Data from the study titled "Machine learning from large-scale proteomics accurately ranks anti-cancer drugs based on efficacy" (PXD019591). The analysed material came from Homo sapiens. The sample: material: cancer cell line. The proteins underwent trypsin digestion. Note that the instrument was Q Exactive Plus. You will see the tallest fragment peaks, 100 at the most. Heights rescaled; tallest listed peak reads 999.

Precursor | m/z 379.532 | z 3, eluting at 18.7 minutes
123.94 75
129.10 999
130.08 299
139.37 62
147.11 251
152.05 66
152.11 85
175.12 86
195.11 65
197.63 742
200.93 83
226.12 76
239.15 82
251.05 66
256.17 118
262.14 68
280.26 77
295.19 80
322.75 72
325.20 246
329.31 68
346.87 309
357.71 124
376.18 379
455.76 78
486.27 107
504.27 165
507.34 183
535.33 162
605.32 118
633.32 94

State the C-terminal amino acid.
K, lysine.

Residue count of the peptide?
Number of residues: 9.

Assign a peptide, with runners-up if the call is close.
1. VRS(+79.97)PLKNDK (high)

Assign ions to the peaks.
[(129.10, "y1-H2O"), (130.08, "y1-NH3"), (147.11, "y1"), (239.15, "b2-NH3"), (256.17, "b2"), (262.14, "y2"), (325.20, "b3-H3PO4"), (346.87, "precursor-H3PO4+++"), (357.71, "y6++"), (376.18, "y3"), (486.27, "y4-H2O"), (504.27, "y4"), (535.33, "b5-H3PO4"), (633.32, "b5")]

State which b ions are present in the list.
b2 and b5.

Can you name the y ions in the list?
y1, y2, y3, y4 and y6.